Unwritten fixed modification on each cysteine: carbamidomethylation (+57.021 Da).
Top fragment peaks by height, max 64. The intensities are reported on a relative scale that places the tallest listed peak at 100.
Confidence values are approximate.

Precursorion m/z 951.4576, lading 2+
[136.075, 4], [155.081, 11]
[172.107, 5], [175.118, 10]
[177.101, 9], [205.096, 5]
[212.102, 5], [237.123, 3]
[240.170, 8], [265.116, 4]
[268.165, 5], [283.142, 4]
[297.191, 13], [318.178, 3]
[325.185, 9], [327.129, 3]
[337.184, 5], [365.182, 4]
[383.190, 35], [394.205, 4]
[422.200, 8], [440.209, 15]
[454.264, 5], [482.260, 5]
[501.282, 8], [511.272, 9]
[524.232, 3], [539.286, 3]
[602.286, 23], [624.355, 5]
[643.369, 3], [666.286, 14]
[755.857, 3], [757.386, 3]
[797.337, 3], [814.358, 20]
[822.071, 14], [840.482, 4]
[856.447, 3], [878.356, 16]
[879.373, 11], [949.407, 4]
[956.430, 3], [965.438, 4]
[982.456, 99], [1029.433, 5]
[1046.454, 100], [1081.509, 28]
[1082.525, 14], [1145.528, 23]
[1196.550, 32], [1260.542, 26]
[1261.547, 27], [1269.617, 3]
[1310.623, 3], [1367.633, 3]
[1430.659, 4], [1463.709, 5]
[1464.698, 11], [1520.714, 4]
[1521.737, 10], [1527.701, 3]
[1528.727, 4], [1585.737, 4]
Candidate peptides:
#1 GFIGPGIDVPAPDM[Oxidation]GTGER (prob. 0.99)
Calculated monoisotopic mass: 1900.8989 Da; Mass error: +0.9 ppm; Intensity explained: 66%; Cleavages seen: 11 of 18; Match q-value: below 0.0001; Neutral mass: 1900.901 Da; Residues the ladder does not order: G1-F2, G6-I7, P12-D13, M14-E18
Fragment assignments: {"175.118": "y1+", "666.286": "y6+", "878.356": "y8+", "949.407": "y9+", "1046.454": "y10+", "1145.528": "y11+", "1260.542": "y12+", "1430.659": "y14+", "1527.701": "y15+", "205.096": "b2+", "318.178": "b3+", "757.386": "b8+", "856.447": "b9+", "602.286": "y6-CH4SO+", "982.456": "y10-CH4SO+", "1029.433": "y10-NH3+", "1196.550": "y12-CH4SO+", "1463.709": "y15-CH4SO+", "755.857": "y15-NH3++", "511.272": "b6-H2O+", "624.355": "b7-H2O+", "177.101": "a2+", "212.102": "int GPG", "268.165": "int IGP", "325.185": "int IGPG", "383.190": "int PGID", "482.260": "int PGIDV", "1261.547": "y12+ 13C"}

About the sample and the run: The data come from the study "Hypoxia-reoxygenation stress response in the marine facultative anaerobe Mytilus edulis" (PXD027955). The biological material was derived from Mytilus edulis. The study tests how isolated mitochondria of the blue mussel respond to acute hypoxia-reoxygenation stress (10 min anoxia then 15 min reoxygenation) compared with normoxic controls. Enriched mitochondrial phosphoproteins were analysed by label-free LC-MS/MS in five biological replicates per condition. Experimental condition: material: digestive gland mitochondria; extract: phosphoprotein enrichment; treatment: normoxic control. The sample was digested using trypsin. The instrument used was Q Exactive.